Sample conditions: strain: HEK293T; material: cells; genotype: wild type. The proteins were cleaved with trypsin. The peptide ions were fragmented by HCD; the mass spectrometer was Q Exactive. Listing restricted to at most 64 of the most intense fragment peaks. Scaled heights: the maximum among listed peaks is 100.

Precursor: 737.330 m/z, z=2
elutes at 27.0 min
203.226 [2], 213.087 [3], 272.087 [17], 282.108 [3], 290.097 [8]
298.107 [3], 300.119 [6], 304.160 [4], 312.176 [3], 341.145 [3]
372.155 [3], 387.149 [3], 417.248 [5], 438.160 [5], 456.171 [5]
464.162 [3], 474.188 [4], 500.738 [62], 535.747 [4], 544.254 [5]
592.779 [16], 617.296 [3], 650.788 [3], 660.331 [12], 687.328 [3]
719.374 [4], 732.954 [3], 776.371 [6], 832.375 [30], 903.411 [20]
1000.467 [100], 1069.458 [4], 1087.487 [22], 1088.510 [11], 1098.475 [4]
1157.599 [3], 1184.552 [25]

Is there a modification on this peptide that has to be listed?
Nope.

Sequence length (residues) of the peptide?
14 amino acid residues.

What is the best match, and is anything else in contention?
SSDPSPAGDNEIER, near certain, 99%

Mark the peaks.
{"304.16": "y2", "417.25": "y3", "660.33": "y5", "832.38": "y7", "903.41": "y8", "1000.47": "y9", "500.74": "y9^2", "1087.49": "y10", "544.25": "y10^2", "1184.55": "y11", "592.78": "y11^2", "290.10": "b3", "387.15": "b4", "474.19": "b5", "535.75": "y10-NH3^2", "272.09": "b3-H2O", "456.17": "b5-H2O", "213.09": "int DP", "282.11": "int SDP-H2O", "300.12": "int SDP", "341.15": "int PAGD"}

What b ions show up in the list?
b3, b4 and b5.

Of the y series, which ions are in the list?
y2, y3, y5, y7, y8, y9, y10 and y11.

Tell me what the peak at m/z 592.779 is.
m/z 592.779, ion y11^2, the last 11 residues (PSPAGDNEIER), charge 2+.

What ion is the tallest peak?
The peak at m/z 1000.467 is assigned to y9, which represents the last 9 residues (PAGDNEIER), charge 1+.